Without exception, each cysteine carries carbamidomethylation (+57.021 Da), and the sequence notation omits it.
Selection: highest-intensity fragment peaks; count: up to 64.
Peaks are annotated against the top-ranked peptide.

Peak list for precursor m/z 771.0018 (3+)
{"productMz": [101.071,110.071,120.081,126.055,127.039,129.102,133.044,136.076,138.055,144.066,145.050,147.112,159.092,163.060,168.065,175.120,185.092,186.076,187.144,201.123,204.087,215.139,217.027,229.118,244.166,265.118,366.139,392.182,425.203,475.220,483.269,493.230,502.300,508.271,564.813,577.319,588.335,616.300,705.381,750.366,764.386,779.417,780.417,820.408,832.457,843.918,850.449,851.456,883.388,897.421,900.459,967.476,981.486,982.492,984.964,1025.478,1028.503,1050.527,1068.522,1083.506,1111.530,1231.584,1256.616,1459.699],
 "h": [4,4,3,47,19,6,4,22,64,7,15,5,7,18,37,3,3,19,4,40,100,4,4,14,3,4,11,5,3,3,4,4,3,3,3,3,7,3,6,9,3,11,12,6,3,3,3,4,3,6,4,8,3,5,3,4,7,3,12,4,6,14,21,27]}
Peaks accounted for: y1 147.112, y5 502.300, y7 764.386, y9 1028.503, b2 229.118, b3 392.182, b4 493.230, b8 883.388, y1-H2O 129.102, b4-H2O 475.220, a2 201.123, HexNAc fragment 138.055, HexNAc fragment 144.066, HexNAc-2H2O 168.065, HexNAc-H2O 186.076, HexNAc 204.087, HexHexNAc 366.139, Y0 1256.616, Y1 1459.699, internal YT 265.118, immonium F 120.081, immonium Y 136.076
Proposed peptide: DIYTFDGALN[Glycan:HexNAc2Hex4]K
Reliability: high
Modified residues: an N-glycan of composition HexNAc2Hex4 on N10 | Monoisotopic mass: 2309.9785 Da | Cleavages seen: 6 of 10 | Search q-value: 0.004 | Species: Homo sapiens | Neutral mass: 2309.984 Da | Residues the ladder does not order: D1-I2, F5-D6, G7-A8, L9-N10

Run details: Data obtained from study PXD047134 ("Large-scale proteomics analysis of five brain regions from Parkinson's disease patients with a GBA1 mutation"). The biological material was derived from Homo sapiens. Sample conditions: material: brain tissue; clinical group: idiopathic Parkinson's disease. Proteolytic enzyme: trypsin. Instrument = Q Exactive HF; fragmentation = HCD.